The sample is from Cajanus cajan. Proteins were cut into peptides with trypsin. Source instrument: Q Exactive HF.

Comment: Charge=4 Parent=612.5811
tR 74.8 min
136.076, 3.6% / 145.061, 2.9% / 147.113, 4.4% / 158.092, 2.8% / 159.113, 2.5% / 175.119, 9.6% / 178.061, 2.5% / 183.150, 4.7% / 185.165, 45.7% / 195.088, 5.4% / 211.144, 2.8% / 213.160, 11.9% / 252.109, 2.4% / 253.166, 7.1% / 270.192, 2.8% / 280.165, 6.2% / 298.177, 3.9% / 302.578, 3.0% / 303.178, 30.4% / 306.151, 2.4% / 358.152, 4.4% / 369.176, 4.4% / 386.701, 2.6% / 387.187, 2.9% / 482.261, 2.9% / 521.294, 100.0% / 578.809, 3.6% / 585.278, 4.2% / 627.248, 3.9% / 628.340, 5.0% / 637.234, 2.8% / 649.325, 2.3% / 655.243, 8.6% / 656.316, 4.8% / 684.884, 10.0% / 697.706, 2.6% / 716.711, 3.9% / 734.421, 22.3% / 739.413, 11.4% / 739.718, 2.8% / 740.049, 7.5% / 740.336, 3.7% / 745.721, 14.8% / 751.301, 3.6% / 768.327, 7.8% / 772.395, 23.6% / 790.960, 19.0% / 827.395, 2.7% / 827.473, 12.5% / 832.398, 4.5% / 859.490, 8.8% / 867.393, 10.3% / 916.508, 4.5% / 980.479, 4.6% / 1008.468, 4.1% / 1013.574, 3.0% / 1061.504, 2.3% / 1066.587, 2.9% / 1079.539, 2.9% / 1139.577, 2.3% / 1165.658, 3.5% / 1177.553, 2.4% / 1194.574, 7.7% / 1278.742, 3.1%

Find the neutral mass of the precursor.
With 1.00728 as the proton mass, (m/z − 1.00728) × 4 = 2446.295 Da.

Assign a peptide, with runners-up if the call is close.
LVSGGSDNHLVLVDLRPSGIDGAR (confident, 99%)

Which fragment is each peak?
mz,ion
145.061,internal SG
158.092,y(1)-17
175.119,y(1)
185.165,a(2)
213.160,b(2)
252.109,internal NH
270.192,internal LR
303.178,y(3)
386.701,y(8)^2
521.294,y(10)^2
578.809,y(11)^2
628.340,y(12)^2
684.884,y(13)^2
697.706,y(20)^3
716.711,y(21)^3
734.421,y(14)^2
745.721,y(22)^3
772.395,y(8)
790.960,y(15)^2
859.490,y(16)^2
867.393,b(9)
916.508,y(17)^2
980.479,b(10)
1079.539,b(11)
1139.577,y(11)-17

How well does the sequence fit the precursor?
The deviation from the calculated m/z of 612.5805 is +1.0 ppm.

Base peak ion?
The peak at m/z 521.294 is assigned to y(10)^2, which represents the last 10 residues (LRPSGIDGAR), charge 2+.